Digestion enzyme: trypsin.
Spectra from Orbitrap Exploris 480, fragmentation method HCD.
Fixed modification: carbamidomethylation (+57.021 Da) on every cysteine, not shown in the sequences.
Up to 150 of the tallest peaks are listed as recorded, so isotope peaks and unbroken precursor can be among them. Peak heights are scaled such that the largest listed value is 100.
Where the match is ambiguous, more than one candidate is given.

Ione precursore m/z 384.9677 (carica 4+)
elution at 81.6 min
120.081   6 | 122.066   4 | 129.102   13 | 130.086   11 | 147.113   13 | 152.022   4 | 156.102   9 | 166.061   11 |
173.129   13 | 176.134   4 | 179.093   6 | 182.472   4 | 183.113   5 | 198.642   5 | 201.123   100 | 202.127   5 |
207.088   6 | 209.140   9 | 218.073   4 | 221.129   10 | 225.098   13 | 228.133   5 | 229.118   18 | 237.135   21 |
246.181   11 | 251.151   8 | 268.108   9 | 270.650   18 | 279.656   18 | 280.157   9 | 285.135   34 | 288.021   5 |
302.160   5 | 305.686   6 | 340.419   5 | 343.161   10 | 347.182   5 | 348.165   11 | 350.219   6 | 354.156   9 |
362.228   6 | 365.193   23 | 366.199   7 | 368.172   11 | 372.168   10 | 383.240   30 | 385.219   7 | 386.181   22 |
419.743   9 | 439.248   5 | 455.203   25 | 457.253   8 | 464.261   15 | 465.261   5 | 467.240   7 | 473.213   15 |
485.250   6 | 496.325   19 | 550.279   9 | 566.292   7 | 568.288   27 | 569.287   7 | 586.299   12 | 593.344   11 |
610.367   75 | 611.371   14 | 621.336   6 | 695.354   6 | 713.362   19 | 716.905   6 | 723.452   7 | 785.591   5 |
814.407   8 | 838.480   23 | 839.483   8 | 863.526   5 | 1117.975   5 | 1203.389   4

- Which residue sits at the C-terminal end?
  K, that is, lysine.

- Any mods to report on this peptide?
  None to report.

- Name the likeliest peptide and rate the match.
  TFHSLIDINLHVK
How sure: 0.99

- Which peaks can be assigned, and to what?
  120.081 (immonium F); 129.102 (y1-H2O); 130.086 (y1-NH3); 147.113 (y1); 221.129 (a2); 246.181 (y2); 305.686 (y5++); 343.161 (internal DIN); 350.219 (internal LHV); 354.156 (internal FHS-H2O); 362.228 (y6++); 365.193 (internal NLH); 366.199 (internal NLH isotope); 368.172 (b3-H2O); 372.168 (internal FHS); 383.240 (y3); 419.743 (y7++); 455.203 (b4-H2O); 464.261 (internal NLHV); 465.261 (internal NLHV isotope); 473.213 (b4); 485.250 (internal FHSL); 496.325 (y4); 568.288 (b5-H2O); 569.287 (b5-H2O isotope); 586.299 (b5); 593.344 (y5-NH3); 610.367 (y5); 611.371 (y5 isotope); 723.452 (y6); 814.407 (b7); 838.480 (y7); 839.483 (y7 isotope)

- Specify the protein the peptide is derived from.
  Uncharacterized protein LOC113494730 (LOC113494730, A0A7E5VL01), residues 478 to 490.

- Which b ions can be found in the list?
  b4, b5 and b7.

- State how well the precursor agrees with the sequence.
  The calculated value is m/z 384.9688, and the resulting error is -2.8 ppm.

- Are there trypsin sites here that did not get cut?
  It has none.